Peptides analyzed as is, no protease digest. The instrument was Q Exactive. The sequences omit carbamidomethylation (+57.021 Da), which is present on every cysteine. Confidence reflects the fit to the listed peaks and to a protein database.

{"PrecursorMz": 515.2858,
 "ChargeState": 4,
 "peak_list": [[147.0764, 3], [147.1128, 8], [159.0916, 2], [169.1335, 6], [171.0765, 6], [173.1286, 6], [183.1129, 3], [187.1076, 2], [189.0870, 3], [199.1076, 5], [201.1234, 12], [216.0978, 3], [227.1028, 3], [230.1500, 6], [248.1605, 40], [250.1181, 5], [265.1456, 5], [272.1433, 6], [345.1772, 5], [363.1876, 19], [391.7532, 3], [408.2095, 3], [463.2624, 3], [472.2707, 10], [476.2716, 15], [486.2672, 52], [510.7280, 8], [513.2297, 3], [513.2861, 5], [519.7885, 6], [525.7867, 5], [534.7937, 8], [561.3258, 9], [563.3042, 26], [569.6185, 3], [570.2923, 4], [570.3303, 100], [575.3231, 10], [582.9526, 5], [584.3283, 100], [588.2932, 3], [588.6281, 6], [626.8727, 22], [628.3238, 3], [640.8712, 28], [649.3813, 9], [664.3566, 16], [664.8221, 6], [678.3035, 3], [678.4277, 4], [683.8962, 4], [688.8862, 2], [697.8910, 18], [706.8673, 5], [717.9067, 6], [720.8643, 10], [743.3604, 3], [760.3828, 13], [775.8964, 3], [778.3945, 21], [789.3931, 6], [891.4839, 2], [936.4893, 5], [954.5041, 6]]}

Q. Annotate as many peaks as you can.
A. 147.1128: y_1 +K; 248.1605: y_2 +T; 363.1876: y_3 +D; 476.2716: y_4 +L; 563.3042: y_5 +S; 664.3566: y_6 +T; 778.3945: y_7 +N; 891.4839: y_8 +I; 486.2672: b_8(2+); 534.7937: b_9(2+) +P; 584.3283: b_10(2+) +V; 640.8712: b_11(2+) +I; 697.8910: b_12(2+) +N; 230.1500: y_2-H2O; 345.1772: y_3-H2O; 760.3828: y_7-H2O; 954.5041: b_8-NH3; 525.7867: b_9-H2O(2+); 575.3231: b_10-H2O(2+); 688.8862: b_12-H2O(2+); 201.1234: a_2; 171.0765: internal-TS-H2O; 189.0870: internal-TS; 216.0978: internal-NT

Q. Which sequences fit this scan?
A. EVERRLTSPVINTSLDTK, secure

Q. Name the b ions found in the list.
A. b8, b9, b10, b11 and b12.

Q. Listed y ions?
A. y1, y2, y3, y4, y5, y6, y7 and y8.